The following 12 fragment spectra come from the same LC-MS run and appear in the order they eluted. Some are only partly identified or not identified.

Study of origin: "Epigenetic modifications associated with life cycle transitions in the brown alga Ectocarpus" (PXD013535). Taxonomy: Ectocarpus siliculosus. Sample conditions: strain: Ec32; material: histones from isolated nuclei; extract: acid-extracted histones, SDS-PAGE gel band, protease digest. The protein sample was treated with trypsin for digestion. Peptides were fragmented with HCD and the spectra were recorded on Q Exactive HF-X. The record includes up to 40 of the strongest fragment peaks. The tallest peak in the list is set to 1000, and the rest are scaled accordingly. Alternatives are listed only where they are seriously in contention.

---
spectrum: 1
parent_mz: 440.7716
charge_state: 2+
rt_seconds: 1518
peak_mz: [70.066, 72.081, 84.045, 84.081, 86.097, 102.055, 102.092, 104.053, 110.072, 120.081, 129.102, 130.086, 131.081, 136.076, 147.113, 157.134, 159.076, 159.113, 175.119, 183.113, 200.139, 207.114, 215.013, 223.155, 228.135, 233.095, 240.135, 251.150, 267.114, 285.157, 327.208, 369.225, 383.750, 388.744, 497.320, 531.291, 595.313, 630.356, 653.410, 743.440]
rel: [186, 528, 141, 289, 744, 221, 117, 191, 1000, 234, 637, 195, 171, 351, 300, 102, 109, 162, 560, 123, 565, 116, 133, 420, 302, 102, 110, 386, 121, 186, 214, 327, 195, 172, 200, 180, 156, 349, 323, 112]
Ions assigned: L/I immonium (86.10) | a2 (200.14) | y1 (175.12) | V immonium (72.08) | y3 (369.23) | y6 (653.41) | b2 (228.14) | K-17 immonium (84.08) | y6^2 (327.21) | y4 (497.32) | y7^2 (383.75) | P immonium (70.07) | b3 (285.16)
ID: NLGVKPPR (prob. 0.99)

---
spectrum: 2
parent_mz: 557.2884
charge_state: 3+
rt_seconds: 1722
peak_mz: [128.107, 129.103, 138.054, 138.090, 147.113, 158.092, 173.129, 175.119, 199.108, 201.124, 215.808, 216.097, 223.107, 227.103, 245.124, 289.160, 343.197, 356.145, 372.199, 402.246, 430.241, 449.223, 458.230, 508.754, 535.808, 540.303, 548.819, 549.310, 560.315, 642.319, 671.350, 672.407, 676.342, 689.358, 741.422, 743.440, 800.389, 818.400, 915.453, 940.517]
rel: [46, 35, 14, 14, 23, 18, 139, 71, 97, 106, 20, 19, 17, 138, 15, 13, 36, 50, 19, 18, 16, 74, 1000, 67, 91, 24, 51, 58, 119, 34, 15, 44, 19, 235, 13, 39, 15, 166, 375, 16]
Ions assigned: y1 (175.12) | y6 (642.32) | y12-18^2 (676.34) | y1-17 (158.09) | y4 (430.24)
ID: VNSTEQLKQPDTPGR (prob. 0.60)
Another precursor seems to contribute: VTPEEGTLNR (2+, m/z 558.29): b2 (201.12) | y2 (289.16) | y3 (402.25) | y5 (560.32) | y6 (689.36) | y7 (818.40) | y8 (915.45)

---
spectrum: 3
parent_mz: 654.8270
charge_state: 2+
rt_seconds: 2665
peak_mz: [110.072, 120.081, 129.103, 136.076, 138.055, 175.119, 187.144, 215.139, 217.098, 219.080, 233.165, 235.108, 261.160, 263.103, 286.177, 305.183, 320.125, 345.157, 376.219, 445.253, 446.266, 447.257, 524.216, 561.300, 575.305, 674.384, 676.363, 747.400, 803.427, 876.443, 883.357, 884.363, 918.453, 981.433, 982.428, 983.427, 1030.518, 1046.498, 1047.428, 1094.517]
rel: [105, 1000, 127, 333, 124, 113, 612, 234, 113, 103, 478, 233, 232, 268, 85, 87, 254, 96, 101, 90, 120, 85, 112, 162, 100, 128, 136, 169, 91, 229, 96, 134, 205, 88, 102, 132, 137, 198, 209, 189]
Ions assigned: a2 (187.14) | b2 (215.14) | y8 (876.44) | y10 (1094.52) | y7 (747.40) | y10-64 (1030.52) | y6 (676.36) | y1 (175.12) | b3 (286.18)
ID: TIAM[Oxidation]EATEGLTR (prob. 0.99)
Another precursor seems to contribute: FDGADEINAAASK (2+, m/z 654.81): b2 (263.10) | y3 (305.18) | b3 (320.13) | y4 (376.22) | y5 (447.26) | y6 (561.30) | y7 (674.38) | y8 (803.43) | y9 (918.45)

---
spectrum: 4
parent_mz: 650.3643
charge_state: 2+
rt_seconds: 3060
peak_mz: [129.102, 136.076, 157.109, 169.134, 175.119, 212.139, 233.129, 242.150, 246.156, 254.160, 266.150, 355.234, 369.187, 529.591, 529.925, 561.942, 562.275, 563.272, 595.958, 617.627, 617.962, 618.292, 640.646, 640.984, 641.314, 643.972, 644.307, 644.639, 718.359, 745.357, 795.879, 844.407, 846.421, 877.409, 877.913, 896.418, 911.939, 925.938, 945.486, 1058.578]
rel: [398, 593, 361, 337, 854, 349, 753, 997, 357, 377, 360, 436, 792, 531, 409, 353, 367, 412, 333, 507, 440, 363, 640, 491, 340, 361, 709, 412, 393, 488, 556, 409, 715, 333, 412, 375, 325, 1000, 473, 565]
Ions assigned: b2 (242.15) | y1 (175.12) | y8 (846.42) | y10 (1058.58) | y9 (945.49) | b3 (355.23) | y1-18 (157.11)
ID: LQLVQAQGGMVR (prob. 0.90)

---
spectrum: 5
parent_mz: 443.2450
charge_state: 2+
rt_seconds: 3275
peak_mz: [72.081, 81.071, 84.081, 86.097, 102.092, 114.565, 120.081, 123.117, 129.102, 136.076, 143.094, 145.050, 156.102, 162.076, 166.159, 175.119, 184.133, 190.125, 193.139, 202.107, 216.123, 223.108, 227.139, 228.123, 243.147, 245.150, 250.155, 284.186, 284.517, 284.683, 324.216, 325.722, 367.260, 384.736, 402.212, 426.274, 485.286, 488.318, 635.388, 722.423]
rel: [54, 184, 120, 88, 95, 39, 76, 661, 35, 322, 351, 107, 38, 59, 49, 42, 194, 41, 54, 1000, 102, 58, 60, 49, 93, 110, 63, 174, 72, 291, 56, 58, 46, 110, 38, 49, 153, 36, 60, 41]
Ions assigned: Y immonium (136.08) | L/I immonium (86.10) | F immonium (120.08) | y5 (635.39) | a2 (223.11) | V immonium (72.08) | y1 (175.12) | y6 (722.42) | y4 (488.32)
ID: YSFTVLR (prob. 0.90)

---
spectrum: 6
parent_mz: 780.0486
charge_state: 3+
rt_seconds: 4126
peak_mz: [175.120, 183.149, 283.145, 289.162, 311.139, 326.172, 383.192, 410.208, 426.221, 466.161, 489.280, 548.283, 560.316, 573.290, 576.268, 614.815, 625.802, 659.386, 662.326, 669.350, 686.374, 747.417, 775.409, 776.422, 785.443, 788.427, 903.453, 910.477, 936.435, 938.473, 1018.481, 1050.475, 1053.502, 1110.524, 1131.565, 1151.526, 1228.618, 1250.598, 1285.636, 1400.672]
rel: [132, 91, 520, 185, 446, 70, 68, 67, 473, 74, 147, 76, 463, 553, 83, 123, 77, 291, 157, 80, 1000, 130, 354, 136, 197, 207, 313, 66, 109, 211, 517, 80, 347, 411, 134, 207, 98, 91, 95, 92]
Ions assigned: y9 (1018.48) | y5 (560.32) | b9 (1110.52) | b6 (775.41) | b8 (1053.50) | y8 (903.45) | y6 (659.39) | b7 (938.47) | y7 (788.43) | b5 (662.33) | y4 (489.28) | y10 (1131.57) | y1 (175.12) | a6 (747.42) | y11^2 (614.82) | y11 (1228.62) | y12 (1285.64) | y13 (1400.67) | b4 (548.28) | int(PLD) (326.17) | int(DGPL) (383.19) | a7 (910.48)
ID: YRVENLYDGPLDDEVANSIR (prob. 0.99)

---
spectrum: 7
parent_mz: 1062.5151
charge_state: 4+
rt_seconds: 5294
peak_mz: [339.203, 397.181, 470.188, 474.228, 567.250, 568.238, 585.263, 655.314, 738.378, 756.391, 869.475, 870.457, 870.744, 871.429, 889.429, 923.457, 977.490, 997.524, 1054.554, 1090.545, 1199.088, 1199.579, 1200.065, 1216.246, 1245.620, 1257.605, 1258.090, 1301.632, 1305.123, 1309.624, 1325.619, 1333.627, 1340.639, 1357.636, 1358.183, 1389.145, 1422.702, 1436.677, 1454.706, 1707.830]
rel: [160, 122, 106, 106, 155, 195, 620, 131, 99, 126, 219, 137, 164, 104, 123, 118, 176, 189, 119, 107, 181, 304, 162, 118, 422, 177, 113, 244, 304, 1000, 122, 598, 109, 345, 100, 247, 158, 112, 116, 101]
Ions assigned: y11 (1309.62) | b6 (585.26) | y23^2 (1333.63) | y11-64 (1245.62) | y22^2 (1305.12) | y24-17^2 (1389.15) | y23-64^2 (1301.63) | b6-17 (568.24) | y20^2 (1199.09) | int(QPI) (339.20) | y12 (1422.70) | b6-18 (567.25) | y11^2 (655.31) | y23^3 (889.43) | int(NPGQ) (397.18) | b9 (923.46) | b13 (1340.64) | y18^2 (1090.55)
ID: STNPGQPIQTTTNLQGPDGC[Carbamidomethyl]NLFVFHIPNTM[Oxidation]TNEALFR (prob. 0.60)

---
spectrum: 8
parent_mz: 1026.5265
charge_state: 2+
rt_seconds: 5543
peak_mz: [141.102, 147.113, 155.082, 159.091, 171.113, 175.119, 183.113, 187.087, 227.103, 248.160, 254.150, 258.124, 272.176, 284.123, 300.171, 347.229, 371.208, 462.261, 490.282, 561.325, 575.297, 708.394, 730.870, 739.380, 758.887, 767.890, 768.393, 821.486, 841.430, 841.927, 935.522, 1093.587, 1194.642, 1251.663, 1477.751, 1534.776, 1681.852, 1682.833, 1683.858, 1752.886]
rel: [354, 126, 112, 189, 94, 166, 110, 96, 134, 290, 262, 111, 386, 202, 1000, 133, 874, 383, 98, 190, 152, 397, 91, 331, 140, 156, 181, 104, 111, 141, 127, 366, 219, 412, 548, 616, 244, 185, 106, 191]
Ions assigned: b2 (300.17) | b3 (371.21) | y15 (1534.78) | y14 (1477.75) | y12 (1251.66) | y6 (708.39) | a2 (272.18) | y4 (462.26) | y10 (1093.59) | y14^2 (739.38) | y2 (248.16) | y16 (1681.85) | y11 (1194.64) | int(GPE) (284.12) | y17 (1752.89) | y5 (561.33) | W immonium (159.09) | y15^2 13C (768.39) | y15^2 (767.89) | b5 (575.30) | y16^2 13C (841.93) | y15-18^2 (758.89) | int(PE) (227.10) | y3 (347.23) | y8 (935.52) | y1 (147.11) | int(GP) (155.08) | y16^2 (841.43) | int(WA) (258.12) | y7 (821.49) | y14-17^2 (730.87)
ID: IWAFGPEGTGTNIFVDVTK (prob. 0.99)

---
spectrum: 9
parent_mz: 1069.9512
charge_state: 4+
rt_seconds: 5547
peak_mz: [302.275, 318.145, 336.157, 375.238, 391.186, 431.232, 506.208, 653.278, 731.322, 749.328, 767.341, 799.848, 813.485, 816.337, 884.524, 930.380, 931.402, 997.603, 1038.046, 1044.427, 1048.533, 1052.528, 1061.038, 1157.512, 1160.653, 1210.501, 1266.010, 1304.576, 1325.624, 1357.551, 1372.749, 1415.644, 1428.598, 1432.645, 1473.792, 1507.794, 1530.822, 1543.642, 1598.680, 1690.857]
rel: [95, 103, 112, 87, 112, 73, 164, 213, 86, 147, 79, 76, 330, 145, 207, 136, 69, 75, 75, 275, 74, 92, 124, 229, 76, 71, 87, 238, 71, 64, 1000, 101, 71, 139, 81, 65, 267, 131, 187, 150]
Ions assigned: y8 (1044.43) | y10 (1304.58) | y9 (1157.51) | y5 (653.28) | y4 (506.21) | y6 (816.34) | y11 (1432.65) | y7 (930.38) | b15 (1543.64) | y3 (391.19) | b27^2 (1266.01) | b12 (1210.50) | b14 (1428.60) | y14^2 (931.40) | b13 (1357.55)
ID: GGM[Oxidation]DSAAFGREDFADTTQGGEGGGGADWQQFLNNYFDDKE (prob. 0.90)
Another precursor seems to contribute: SFTLC[Carbamidomethyl]GTPDYLAPELVLSR (2+, m/z 1070.04): b3 (336.16) | y3 (375.24) | b7 (767.34) | y7 (813.49) | y8 (884.52) | y9 (997.60) | y12 (1372.75) | y13 (1473.79) | y14 (1530.82) | y15 (1690.86)

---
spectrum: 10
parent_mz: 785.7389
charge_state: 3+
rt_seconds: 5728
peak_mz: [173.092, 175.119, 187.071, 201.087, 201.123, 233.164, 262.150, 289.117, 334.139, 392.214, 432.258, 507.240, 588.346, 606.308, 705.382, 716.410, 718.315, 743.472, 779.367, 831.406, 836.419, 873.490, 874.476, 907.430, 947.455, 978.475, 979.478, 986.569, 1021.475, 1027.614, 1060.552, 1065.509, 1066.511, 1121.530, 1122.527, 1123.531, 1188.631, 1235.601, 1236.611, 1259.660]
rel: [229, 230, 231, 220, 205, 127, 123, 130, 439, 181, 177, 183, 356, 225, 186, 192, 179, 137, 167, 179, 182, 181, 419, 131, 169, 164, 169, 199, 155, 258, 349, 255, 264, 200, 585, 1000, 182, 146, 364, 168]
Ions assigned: y9 (874.48) | y6 (588.35) | y10 (1060.55) | y1 (175.12) | y7 (716.41) | y4 (432.26) | y2 (262.15)
ID: ITFVSATFGEEIWSAQGVGLSR (prob. 0.90)

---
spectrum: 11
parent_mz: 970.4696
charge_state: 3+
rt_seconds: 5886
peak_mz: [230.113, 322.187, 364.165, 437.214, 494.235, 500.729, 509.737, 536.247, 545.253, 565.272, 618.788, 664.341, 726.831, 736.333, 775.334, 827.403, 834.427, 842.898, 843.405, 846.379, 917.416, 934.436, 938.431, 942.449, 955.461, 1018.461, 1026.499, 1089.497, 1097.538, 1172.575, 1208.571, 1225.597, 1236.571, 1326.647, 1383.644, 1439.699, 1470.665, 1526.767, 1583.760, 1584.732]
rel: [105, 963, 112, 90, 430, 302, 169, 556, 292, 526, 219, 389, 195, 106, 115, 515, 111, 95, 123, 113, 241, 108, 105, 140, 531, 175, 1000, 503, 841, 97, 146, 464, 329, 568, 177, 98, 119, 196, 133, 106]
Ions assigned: y9 (1026.50) | y2 (322.19) | y10 (1097.54) | y12 (1326.65) | b10-18^2 (536.25) | y8 (955.46) | y5 (565.27) | y7 (827.40) | b10 (1089.50) | y11 (1225.60) | y4 (494.24) | y6 (664.34) | b11 (1236.57) | b9-18^2 (500.73) | b10^2 (545.25) | b8 (917.42) | b11^2 (618.79) | y14 (1526.77) | b13-18^2 (726.83) | b12 (1383.64) | b9 (1018.46) | b9^2 (509.74) | b22^2 (1208.57) | b17^2 (942.45) | b14 (1583.76) | b15^2 13C (843.41) | b13 (1470.67) | b6 (775.33) | b7 (846.38) | y8-17 (938.43) | int(TQ) (230.11) | b11-64 (1172.58) | b15^2 (842.90) | y3 (437.21)
ID: QVM[Oxidation]REDAATAFFSLTQAAQYVAGDFR (prob. 0.99)

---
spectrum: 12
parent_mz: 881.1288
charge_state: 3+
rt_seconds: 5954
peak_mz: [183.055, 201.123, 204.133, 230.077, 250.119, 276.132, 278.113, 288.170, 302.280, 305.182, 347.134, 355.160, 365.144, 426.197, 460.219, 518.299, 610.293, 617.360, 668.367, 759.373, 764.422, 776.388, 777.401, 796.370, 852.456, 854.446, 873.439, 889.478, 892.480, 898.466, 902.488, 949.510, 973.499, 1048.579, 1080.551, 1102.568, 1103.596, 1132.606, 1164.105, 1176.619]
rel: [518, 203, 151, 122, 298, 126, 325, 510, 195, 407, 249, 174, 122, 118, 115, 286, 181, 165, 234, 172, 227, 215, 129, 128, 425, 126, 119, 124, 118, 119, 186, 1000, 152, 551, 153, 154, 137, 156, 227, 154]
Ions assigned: y9 (949.51) | y10 (1048.58) | y3 (305.18) | b2 (278.11) | a2 (250.12) | y5 (518.30) | b3-18 (347.13) | y7 (764.42) | b7 (776.39) | int(SL) (201.12) | b7-17 (759.37) | y6 (617.36) | y11 (1176.62) | b9-17 (973.50) | y2 (204.13) | int(FQ) (276.13) | b8 (889.48) | int(DN) (230.08) | b3 (365.14) | y8 (892.48) | b4-18 (460.22)
ID: NYSLGQILTVDNFQVGQFVNVTGK (prob. 0.99)